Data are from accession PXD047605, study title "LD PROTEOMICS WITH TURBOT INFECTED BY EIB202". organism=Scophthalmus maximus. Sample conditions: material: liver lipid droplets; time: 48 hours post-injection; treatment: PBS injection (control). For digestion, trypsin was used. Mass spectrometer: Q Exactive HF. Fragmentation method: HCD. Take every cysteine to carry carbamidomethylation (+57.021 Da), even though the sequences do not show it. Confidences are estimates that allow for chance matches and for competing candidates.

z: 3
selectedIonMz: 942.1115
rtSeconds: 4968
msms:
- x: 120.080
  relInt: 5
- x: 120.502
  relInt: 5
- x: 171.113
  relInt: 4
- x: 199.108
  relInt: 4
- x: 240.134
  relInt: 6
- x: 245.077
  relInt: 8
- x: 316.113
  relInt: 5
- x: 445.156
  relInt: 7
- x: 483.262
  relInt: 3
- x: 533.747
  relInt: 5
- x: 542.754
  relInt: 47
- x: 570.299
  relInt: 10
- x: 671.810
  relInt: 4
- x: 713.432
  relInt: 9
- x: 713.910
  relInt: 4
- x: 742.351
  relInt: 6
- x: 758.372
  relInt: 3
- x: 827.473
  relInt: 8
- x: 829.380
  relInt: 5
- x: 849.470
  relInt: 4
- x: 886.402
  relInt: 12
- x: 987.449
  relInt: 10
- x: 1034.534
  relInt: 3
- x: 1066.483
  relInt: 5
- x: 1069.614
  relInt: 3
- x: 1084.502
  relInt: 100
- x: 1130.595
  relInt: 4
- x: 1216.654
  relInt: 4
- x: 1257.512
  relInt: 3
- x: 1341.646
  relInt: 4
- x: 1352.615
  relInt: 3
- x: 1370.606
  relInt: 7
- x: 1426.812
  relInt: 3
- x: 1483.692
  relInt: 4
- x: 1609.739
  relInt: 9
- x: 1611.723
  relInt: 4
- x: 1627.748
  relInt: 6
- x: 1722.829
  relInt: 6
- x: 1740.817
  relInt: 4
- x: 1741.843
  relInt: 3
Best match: DEAEMSAWIHSILGSIPTGSGDSPGGPR
Probability: 99%
Other possibilities: none found
Modified residues: none
Molecular formula: C120H186N34O43S
Calculated monoisotopic mass: 2823.3134 Da
Order not fixed by the main ion series: D1-E2, M5-S11, G14-S15, G21-D22, P24-R28
Marked peaks:
| m/z | ion |
|---|---|
| 171.113 | int LG |
| 199.108 | int PT |
| 245.077 | b2 |
| 316.113 | b3 |
| 445.156 | b4 |
| 483.262 | y5 |
| 533.747 | y12-H2O^2+ |
| 542.754 | y12^2+ |
| 570.299 | y6 |
| 742.351 | y8 |
| 829.380 | y9 |
| 886.402 | y10 |
| 987.449 | y11 |
| 1066.483 | y12-H2O |
| 1084.502 | y12 |
| 1257.512 | b11 |
| 1341.646 | y15 |
| 1370.606 | b12 |
| 1483.692 | b13 |
| 1609.739 | b15-H2O |
| 1627.748 | b15 |
| 1722.829 | b16-H2O |
| 1740.817 | b16 |